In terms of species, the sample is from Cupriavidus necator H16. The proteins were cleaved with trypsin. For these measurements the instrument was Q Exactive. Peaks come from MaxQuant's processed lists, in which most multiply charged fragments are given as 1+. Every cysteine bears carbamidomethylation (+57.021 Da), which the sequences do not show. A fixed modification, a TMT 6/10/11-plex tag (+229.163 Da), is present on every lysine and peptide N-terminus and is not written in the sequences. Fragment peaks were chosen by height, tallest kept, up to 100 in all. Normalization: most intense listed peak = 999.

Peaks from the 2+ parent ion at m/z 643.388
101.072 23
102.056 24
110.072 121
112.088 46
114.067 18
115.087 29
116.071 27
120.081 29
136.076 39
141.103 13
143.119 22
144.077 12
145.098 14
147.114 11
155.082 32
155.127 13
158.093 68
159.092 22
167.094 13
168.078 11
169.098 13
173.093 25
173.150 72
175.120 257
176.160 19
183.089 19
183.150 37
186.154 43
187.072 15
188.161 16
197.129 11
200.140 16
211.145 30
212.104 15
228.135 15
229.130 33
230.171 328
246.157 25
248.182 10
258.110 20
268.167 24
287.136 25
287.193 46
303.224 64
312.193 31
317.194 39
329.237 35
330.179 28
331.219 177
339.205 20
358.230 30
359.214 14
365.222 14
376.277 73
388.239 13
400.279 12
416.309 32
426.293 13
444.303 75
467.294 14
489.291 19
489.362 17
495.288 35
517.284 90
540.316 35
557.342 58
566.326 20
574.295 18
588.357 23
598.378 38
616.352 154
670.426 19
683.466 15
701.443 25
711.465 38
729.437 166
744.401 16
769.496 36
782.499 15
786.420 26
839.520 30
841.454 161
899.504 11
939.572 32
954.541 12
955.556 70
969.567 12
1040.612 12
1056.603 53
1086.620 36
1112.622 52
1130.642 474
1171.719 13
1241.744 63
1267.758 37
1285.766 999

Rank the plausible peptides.
TGEVIPITAR (very high, 99%)

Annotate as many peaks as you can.
Imm-E = 102.056, Imm-R-NH3 = 112.088, y1-NH3 = 158.093, y1 = 175.120, y2-NH3 = 229.130, intact tag = 230.171, y2 = 246.157, a1 = 303.224, int(PIT) = 312.193, y3-NH3 = 330.179, b1 = 331.219, b2 = 388.239, a3 = 489.291, b3 = 517.284, y5-NH3 = 540.316, y5 = 557.342, a4 = 588.357, b4 = 616.352, y6 = 670.426, a5 = 701.443, b5 = 729.437, y7 = 769.496, b7 = 939.572, y9 = 955.556, prec = 1285.766